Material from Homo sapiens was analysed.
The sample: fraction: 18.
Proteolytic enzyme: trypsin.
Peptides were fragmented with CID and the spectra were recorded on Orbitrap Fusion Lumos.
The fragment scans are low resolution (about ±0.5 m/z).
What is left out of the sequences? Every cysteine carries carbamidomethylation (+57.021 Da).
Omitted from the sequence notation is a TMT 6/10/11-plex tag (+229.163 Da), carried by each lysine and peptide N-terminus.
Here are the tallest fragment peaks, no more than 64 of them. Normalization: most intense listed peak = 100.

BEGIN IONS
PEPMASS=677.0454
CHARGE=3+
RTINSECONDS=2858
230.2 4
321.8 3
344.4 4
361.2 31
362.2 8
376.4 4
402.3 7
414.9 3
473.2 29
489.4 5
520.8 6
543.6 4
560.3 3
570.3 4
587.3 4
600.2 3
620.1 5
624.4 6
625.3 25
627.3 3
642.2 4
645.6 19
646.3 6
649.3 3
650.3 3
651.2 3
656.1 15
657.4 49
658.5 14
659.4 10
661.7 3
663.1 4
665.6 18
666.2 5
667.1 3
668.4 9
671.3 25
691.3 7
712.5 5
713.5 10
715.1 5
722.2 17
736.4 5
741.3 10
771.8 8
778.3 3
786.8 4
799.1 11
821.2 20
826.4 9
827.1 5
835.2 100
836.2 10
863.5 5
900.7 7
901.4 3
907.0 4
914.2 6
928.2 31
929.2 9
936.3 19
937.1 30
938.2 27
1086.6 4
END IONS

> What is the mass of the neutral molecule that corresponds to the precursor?
2028.114 Da = 3 × (m/z − 1.00728).

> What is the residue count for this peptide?
Residues: 12.

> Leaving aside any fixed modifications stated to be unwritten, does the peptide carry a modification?
No reportable modification.

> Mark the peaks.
[(361.2, "y(2)"), (362.2, "y(2) M+1"), (473.2, "y(3)-NH3 or y(5)++"), (570.3, "y(4)-NH3"), (587.3, "y(4)"), (657.4, "y(8)++"), (671.3, "p-H2O+++"), (722.2, "b(8)++ or y(9)++"), (786.8, "y(10)++"), (826.4, "b(10)-H2O++ or b(10)-NH3++"), (835.2, "b(10)++"), (928.2, "b(11)++")]

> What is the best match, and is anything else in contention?
1. AREELQEKPEWR (secure)

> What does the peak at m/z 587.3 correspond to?
The m/z 587.3 peak is y(4), meaning the last 4 residues (PEWR), charge 1+.